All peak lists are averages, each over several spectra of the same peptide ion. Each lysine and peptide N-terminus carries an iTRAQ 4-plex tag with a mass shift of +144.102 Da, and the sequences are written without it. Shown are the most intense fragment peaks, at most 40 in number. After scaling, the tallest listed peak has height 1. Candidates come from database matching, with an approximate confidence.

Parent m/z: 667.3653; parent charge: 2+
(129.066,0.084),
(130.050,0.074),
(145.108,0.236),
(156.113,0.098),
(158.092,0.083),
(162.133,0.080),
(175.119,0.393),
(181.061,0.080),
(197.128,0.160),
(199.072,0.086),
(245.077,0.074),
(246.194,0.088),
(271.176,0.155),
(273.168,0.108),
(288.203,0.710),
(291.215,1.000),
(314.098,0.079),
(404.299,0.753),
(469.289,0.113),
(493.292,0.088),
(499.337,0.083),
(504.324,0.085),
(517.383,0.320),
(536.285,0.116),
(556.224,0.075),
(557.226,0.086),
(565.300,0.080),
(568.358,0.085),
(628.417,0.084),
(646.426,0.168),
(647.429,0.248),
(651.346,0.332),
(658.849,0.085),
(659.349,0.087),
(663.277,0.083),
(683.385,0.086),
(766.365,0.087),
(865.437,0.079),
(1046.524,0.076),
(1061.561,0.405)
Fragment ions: 175.119 = y1 +R, 288.203 = y2 +I, 651.346 = y5 +TFD, 766.365 = y6 +D, 865.437 = y7 +V, 1061.561 = y9 +PV, 273.168 = b1 +Q, 469.289 = b3 +PV, 568.358 = b4 +V, 683.385 = b5 +D, 1046.524 = b8 +TFD, 158.092 = y1-NH3, 271.176 = y2-NH3, 658.849 = prec-NH3 2+, 659.349 = int PVVDTF, 145.108 = whole tag
Possible sequences:
1) QPVVDTFDIR (99%)
PTMs: only the fixed ones
Calculated mass: 1332.7160 Da
Intensity explained: 43%
Cleavages seen: 6 of 9

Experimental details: The sample analysed here came from Plasmodium falciparum. Fragmentation was done with HCD.